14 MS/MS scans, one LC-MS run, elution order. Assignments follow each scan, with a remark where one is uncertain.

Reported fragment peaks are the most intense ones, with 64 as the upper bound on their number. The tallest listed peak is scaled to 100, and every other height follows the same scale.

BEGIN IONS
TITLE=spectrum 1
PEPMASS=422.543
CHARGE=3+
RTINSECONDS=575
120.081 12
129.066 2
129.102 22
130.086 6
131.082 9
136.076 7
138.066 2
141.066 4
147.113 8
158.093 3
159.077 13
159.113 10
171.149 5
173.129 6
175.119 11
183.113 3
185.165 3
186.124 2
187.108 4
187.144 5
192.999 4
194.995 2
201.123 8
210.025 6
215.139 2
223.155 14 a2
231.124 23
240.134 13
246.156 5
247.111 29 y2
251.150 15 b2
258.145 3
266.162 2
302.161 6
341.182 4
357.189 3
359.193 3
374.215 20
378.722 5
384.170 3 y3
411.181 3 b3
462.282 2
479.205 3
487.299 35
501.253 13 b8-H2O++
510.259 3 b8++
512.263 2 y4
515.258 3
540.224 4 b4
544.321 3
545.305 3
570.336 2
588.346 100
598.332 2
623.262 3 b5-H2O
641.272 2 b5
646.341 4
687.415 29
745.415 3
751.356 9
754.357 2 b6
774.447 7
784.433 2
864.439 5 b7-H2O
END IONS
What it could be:
  HLC(+57.02)ETLKHPM: 0.99
Theoretical neutral mass: 1264.6056 Da
Backbone bonds with an ion: 7 of 9
Taxon: Homo sapiens
Neutral mass: 1264.607 Da

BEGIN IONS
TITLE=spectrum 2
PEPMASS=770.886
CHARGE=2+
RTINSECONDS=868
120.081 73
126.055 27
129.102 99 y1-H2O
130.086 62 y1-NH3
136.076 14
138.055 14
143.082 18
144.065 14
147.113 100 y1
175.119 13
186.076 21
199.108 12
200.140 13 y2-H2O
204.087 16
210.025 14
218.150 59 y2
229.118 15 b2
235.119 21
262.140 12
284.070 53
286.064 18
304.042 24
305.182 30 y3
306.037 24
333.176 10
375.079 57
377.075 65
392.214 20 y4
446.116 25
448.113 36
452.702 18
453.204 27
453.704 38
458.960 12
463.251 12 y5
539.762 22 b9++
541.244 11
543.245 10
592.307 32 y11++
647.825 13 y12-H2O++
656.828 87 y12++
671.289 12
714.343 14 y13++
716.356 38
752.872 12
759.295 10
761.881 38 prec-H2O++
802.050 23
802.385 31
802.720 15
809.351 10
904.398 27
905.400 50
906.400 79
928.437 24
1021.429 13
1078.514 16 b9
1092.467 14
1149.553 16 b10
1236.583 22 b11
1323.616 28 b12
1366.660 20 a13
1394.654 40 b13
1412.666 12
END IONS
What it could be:
  LDELRDEGKASSAK with a sodium ion in place of a proton (+21.982 Da) (unlocalised): 0.90
Taxon: Homo sapiens
Neutral mass: 1539.757 Da

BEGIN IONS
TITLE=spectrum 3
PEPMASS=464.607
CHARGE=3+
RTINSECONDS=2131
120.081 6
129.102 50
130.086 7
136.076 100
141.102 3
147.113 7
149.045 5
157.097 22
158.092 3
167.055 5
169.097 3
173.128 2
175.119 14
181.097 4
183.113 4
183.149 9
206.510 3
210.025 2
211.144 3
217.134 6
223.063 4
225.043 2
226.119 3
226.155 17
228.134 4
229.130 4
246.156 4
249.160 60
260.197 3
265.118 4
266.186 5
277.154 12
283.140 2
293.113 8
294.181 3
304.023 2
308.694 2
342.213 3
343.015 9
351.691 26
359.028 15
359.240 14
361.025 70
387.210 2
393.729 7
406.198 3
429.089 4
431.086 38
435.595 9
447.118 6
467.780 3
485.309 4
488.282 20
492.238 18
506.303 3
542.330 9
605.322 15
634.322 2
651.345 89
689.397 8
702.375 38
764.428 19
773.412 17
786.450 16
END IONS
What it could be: unknown
Neutral mass: 1390.799 Da

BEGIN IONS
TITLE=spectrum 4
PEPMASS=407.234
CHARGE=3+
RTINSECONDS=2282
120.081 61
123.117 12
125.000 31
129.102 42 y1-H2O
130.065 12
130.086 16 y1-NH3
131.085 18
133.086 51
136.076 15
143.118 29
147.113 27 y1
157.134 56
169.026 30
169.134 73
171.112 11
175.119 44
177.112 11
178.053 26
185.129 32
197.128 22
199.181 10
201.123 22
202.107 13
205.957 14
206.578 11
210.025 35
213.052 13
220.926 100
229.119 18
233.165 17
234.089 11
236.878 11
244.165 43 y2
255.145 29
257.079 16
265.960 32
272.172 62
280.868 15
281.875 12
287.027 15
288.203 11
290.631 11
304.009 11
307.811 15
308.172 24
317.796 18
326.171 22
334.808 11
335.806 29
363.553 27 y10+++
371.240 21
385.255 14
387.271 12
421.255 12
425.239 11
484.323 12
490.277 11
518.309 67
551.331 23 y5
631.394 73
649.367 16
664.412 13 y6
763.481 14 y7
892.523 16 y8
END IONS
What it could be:
  MPVEVLGHLPK: 0.90
Theoretical neutral mass: 1218.6795 Da
Backbone bonds with an ion: 7 of 10
Taxon: Homo sapiens
Neutral mass: 1218.680 Da

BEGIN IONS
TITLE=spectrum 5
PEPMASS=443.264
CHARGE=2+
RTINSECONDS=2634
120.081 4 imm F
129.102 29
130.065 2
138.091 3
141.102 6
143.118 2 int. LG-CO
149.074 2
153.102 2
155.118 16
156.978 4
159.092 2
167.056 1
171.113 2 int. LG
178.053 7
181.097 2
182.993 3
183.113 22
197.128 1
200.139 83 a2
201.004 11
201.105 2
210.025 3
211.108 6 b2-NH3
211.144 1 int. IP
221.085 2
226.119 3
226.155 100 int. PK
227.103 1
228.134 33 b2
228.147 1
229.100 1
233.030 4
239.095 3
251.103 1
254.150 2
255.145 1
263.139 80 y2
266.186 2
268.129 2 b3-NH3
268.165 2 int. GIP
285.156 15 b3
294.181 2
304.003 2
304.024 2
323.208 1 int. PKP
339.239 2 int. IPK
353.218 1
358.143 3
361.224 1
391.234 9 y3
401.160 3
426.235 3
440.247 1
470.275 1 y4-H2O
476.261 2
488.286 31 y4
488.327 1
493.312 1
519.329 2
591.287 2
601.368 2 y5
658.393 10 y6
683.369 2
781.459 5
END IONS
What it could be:
  NLGIPKPF: 0.98
Theoretical neutral mass: 884.5120 Da
Backbone bonds with an ion: 5 of 7
Taxon: Homo sapiens
Neutral mass: 884.513 Da

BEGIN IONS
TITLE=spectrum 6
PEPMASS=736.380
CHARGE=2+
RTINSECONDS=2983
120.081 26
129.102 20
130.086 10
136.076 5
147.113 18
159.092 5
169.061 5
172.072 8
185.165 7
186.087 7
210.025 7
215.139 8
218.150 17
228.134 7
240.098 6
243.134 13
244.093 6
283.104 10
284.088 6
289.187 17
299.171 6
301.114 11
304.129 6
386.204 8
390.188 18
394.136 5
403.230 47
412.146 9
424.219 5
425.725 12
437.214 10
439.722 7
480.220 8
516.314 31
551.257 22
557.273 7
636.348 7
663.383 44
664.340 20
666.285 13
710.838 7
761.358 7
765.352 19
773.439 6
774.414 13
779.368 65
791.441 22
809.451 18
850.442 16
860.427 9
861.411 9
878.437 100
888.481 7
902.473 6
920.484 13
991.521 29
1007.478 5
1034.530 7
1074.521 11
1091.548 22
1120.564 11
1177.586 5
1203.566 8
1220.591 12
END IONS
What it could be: unidentified
Neutral mass: 1470.745 Da

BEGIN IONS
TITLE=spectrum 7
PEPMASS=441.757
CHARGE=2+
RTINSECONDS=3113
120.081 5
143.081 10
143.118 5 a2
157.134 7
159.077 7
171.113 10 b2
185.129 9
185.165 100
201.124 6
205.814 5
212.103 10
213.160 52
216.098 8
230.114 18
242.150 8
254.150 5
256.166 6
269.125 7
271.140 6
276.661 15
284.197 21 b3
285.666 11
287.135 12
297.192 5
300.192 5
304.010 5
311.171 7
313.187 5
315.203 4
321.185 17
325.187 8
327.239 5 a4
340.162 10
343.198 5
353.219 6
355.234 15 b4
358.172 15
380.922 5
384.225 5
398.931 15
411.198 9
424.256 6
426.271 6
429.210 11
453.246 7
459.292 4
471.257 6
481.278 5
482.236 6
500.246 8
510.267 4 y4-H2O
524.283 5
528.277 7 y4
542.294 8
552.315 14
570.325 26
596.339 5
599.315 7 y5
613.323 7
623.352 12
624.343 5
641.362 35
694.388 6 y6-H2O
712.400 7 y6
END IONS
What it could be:
  IGLAE(-18.01)EIR: 0.15
  IGLAEE(-18.01)IR: 0.15
  none of these: 0.70
Localization is not certain.
Neutral mass: 881.499 Da

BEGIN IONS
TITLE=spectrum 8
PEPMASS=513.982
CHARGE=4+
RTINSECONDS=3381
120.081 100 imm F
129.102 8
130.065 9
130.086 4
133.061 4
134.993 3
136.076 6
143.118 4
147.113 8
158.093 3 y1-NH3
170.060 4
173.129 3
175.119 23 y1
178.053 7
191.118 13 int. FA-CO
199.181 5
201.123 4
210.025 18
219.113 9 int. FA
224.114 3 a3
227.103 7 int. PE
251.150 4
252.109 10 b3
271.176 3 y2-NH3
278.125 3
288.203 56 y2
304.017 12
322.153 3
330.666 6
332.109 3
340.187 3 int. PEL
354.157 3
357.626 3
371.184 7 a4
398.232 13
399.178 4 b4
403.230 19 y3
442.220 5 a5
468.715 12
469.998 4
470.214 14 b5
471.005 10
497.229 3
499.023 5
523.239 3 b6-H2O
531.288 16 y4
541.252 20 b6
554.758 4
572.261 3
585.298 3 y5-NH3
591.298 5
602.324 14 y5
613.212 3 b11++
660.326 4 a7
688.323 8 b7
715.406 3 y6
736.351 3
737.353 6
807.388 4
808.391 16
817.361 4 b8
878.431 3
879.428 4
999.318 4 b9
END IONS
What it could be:
  GGHFAAFEEPELLAQDIR with an iron(III) ion in place of three protons (+52.911 Da) (unlocalised): 0.90
Taxon: Homo sapiens
Neutral mass: 2051.899 Da

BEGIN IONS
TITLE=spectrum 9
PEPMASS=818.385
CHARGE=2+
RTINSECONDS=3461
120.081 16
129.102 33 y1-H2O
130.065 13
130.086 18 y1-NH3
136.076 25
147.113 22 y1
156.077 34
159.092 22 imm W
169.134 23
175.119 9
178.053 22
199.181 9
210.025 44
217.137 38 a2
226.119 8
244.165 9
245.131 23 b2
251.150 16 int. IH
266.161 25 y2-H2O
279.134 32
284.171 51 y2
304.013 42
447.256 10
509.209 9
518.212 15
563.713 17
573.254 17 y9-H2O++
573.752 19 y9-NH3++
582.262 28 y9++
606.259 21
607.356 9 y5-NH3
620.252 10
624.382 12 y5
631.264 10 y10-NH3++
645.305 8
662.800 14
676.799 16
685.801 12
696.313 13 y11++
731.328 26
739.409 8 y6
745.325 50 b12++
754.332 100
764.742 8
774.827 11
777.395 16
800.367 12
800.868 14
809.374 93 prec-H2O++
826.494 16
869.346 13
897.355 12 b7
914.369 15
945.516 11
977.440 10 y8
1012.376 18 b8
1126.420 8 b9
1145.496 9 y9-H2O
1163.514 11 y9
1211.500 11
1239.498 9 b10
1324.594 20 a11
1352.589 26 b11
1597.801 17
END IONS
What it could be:
  LMLDWAEDNLIHK plus a potassium ion in place of a proton (+37.956 Da), site not determined: 0.90
Taxon: Homo sapiens
Neutral mass: 1634.755 Da

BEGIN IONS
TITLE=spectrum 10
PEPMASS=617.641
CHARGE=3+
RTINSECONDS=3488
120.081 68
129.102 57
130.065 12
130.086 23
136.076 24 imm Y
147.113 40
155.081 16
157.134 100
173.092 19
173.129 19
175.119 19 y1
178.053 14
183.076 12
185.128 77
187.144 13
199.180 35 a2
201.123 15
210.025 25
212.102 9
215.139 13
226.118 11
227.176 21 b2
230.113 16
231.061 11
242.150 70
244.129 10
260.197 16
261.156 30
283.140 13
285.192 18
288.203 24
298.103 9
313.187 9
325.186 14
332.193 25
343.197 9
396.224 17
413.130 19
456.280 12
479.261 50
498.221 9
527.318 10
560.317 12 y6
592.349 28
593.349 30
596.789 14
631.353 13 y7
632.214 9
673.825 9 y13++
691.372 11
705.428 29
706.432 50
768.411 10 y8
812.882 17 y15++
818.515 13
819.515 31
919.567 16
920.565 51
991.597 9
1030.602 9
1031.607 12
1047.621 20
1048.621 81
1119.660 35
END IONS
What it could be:
  LLYDLADQLHAAVGASR with a calcium ion in place of two protons (+37.947 Da) (unlocalised): 0.40
  none of these: 0.60
Neutral mass: 1849.901 Da

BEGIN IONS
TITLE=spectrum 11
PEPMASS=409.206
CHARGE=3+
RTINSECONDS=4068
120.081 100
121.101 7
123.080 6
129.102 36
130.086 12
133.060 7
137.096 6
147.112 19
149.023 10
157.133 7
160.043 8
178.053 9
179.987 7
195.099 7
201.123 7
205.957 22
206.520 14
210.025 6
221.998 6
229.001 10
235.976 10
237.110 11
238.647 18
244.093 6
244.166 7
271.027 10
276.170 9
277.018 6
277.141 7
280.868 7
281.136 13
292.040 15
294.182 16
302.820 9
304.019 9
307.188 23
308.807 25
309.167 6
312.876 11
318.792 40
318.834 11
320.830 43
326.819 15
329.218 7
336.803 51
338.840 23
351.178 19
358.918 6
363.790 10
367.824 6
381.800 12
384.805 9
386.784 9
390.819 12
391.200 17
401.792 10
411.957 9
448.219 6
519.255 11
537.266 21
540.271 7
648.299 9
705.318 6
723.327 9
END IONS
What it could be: no confident match
Neutral mass: 1224.596 Da

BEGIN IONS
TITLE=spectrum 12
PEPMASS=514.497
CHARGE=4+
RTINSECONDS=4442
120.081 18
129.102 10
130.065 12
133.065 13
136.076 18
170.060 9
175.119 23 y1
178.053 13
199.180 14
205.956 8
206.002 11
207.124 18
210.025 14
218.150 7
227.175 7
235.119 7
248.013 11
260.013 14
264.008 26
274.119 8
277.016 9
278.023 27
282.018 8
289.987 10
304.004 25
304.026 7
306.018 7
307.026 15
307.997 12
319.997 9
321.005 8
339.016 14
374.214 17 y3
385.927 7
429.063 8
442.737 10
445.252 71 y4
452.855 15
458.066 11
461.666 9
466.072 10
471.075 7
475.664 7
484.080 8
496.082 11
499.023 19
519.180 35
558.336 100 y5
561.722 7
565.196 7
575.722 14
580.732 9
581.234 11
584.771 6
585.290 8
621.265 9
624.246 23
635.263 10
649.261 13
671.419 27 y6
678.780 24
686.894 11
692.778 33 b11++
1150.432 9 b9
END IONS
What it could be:
  DWPELQDDIPHILAQAR, carrying a calcium ion in place of two protons (+37.947 Da) at an undetermined site: 0.40
  none of these: 0.60
Neutral mass: 2053.959 Da

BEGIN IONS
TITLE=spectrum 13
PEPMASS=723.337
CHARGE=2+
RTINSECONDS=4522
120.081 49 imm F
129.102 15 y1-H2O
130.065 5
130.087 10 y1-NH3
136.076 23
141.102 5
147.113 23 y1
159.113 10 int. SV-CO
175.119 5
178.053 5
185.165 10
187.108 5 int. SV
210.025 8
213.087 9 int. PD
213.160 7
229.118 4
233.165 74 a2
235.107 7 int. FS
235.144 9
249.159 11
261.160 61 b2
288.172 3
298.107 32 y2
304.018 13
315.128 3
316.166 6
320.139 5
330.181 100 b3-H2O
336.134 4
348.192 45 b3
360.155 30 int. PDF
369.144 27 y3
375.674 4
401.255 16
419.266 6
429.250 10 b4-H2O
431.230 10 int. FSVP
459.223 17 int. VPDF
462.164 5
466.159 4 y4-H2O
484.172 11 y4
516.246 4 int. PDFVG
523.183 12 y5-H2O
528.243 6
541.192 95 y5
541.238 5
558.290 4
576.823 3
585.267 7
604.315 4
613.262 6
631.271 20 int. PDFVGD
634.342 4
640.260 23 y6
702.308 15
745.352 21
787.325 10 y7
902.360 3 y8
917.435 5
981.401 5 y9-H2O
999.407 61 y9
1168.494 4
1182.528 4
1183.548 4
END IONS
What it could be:
  LFSVPDFVGDAC(+47.98)K: 0.90
Theoretical neutral mass: 1444.6544 Da
Backbone bonds with an ion: 11 of 12
Taxon: Homo sapiens
Neutral mass: 1444.659 Da

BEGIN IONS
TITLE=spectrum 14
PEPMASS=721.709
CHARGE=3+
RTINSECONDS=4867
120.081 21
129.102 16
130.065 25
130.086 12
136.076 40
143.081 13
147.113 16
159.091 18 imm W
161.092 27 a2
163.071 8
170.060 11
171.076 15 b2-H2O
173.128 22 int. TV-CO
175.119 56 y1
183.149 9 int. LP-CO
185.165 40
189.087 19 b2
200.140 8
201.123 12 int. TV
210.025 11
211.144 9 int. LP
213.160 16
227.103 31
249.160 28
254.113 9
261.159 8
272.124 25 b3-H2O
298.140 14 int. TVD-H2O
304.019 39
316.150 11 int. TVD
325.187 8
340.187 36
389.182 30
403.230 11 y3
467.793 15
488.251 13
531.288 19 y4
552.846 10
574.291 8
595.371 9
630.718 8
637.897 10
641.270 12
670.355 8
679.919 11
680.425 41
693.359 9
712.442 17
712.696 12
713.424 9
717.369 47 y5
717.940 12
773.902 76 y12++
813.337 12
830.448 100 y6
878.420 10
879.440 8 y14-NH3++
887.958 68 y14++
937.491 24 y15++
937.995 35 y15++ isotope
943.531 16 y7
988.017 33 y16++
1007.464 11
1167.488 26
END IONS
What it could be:
  TSTVDLPIENQLLWQIDR plus a sodium ion in place of a proton (+21.982 Da), site not determined: 0.90
Taxon: Homo sapiens
Neutral mass: 2162.105 Da

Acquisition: The biological material was derived from Homo sapiens. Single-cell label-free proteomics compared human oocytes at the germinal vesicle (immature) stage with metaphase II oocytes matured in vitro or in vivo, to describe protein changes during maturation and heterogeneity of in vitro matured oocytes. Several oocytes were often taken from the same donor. Experimental condition: material: oocyte (single cell); time: metaphase II; treatment: in vivo maturation. Protein digestion was performed with trypsin. Acquisition: HCD on Q Exactive HF.